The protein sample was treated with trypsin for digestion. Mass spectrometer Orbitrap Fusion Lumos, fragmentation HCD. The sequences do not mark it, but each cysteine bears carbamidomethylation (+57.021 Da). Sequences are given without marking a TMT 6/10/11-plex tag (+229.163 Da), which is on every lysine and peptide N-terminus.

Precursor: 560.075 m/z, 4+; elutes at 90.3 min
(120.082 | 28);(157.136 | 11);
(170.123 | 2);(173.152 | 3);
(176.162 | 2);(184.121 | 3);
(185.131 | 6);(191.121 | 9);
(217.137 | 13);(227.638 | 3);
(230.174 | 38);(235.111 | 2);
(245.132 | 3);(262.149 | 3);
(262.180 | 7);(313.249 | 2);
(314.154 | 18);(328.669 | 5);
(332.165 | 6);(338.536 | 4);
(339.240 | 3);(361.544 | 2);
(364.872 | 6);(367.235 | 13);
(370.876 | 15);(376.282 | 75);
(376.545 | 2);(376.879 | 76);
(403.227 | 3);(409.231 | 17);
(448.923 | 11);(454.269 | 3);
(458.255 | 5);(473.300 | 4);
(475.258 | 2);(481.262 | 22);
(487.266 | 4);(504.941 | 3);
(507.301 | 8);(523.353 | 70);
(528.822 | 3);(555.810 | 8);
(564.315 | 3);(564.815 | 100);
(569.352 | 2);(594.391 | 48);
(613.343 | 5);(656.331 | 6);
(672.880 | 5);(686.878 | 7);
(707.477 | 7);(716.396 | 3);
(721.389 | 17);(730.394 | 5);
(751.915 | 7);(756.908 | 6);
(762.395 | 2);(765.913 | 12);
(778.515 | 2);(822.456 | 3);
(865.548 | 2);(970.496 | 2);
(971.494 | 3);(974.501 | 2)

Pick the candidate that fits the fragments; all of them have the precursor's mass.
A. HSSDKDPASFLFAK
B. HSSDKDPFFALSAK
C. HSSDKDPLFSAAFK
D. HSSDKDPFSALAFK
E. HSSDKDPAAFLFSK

D, that is, HSSDKDPFSALAFK. In terms of matched b and y ions, the counts are 17 for A, 16 for B, 17 for C, 25 for D and 13 for E.

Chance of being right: 0.99
Fragment ions:
| m/z | ion |
|---|---|
| 120.082 | imm F |
| 157.136 | AL-CO internal |
| 184.121 | b1++ |
| 185.131 | AL internal |
| 217.137 | PF-CO internal |
| 227.638 | b2++ |
| 230.174 | tag ion |
| 235.111 | FS internal |
| 245.132 | PF internal |
| 262.149 | b3-H2O++ |
| 262.180 | y2++ |
| 314.154 | PFS-H2O internal |
| 328.669 | b4++ |
| 332.165 | PFS internal |
| 338.536 | b5+++ |
| 339.240 | a1 |
| 367.235 | b1 |
| 376.282 | y1 |
| 376.879 | b6+++ |
| 409.231 | b7+++ |
| 454.269 | b2 |
| 458.255 | b8+++ |
| 473.300 | DK internal |
| 487.266 | b9+++ |
| 507.301 | b5++ |
| 523.353 | y2 |
| 564.815 | b6++ |
| 594.391 | y3 |
| 613.343 | b7++ |
| 656.331 | b4 |
| 686.878 | b8++ |
| 707.477 | y4 |
| 721.389 | b9-H2O++ |
| 730.394 | b9++ |
| 756.908 | b10-H2O++ |
| 765.913 | b10++ |
| 778.515 | y5 |
| 822.456 | b11++ |
| 865.548 | y6 |